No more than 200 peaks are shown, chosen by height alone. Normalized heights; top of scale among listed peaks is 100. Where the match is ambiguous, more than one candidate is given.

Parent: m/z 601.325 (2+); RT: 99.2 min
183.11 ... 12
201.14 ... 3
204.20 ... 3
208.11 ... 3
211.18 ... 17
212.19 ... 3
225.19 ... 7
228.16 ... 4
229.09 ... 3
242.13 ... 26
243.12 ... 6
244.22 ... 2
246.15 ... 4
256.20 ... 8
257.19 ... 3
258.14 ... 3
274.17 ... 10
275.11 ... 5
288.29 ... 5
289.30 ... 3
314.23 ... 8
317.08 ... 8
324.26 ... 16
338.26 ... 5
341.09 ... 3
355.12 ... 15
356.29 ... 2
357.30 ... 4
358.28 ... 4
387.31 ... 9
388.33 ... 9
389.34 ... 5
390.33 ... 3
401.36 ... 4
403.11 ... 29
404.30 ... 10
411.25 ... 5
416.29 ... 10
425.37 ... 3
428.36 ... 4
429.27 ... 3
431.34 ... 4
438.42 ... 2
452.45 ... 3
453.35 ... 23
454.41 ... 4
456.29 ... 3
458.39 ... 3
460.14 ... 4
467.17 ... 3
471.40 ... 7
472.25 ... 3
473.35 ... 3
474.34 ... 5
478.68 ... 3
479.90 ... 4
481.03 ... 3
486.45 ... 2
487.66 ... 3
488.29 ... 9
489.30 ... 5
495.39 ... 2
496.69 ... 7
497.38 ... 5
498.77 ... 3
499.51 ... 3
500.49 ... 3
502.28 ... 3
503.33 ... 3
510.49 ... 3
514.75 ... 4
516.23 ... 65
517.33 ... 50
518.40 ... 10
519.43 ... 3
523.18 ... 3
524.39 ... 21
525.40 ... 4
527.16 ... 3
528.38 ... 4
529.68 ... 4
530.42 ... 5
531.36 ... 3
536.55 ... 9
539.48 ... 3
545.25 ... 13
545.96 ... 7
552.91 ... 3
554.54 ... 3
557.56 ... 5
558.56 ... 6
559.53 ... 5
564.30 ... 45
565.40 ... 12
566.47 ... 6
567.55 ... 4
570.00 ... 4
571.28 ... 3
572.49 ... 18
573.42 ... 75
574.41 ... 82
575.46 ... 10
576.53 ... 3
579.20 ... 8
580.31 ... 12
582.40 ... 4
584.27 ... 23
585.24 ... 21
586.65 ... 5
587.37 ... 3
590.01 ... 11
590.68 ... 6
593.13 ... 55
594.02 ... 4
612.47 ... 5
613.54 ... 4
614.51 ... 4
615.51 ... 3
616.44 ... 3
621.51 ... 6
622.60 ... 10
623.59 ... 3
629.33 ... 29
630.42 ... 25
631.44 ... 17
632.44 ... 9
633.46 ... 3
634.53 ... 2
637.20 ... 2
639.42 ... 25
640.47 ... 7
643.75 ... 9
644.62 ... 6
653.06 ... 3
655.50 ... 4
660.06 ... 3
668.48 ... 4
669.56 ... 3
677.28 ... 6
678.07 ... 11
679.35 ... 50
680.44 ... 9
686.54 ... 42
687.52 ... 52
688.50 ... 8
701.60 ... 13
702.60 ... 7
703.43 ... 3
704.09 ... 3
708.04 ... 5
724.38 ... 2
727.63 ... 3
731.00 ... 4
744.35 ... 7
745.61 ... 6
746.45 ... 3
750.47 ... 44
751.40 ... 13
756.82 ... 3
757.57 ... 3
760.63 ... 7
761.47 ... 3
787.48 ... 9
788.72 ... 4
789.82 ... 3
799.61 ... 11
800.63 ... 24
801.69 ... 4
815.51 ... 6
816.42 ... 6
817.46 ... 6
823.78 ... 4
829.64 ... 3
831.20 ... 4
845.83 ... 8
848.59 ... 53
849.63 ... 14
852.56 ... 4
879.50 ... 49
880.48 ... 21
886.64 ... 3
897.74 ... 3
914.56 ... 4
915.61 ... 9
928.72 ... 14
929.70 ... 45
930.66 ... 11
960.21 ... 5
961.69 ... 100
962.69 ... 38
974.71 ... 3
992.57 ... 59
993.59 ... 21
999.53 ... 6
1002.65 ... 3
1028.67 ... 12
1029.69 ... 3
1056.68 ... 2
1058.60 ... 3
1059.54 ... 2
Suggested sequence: [Carbamidomethyl]-SEELIGEVLR
Confidence: speculative
Alternatives: SE[Carbamidomethyl]ELIGEVLR (speculative)
Too few site-determining ions to place the modification firmly.
Measured neutral mass: 1200.635 Da
Fragment ions, taking the likeliest candidate:
m/z 246.15: a2
m/z 256.20: b2-H2O
m/z 274.17: b2
m/z 288.29: y2
m/z 387.31: y3
m/z 403.11: b3
m/z 404.30: b3 iso1
m/z 488.29: a4
m/z 516.23: y4 or b4
m/z 573.42: y5
m/z 593.13: precursor-NH3^2+
m/z 629.33: b5
m/z 686.54: y6
m/z 799.61: y7
m/z 928.72: y8

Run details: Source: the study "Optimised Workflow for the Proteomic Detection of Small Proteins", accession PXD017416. The sample derives from Bacillus subtilis subsp. subtilis str. 168. Proteolysis: trypsin. Peptides were fragmented with CID. Expect fragment mass errors of up to 0.5 m/z.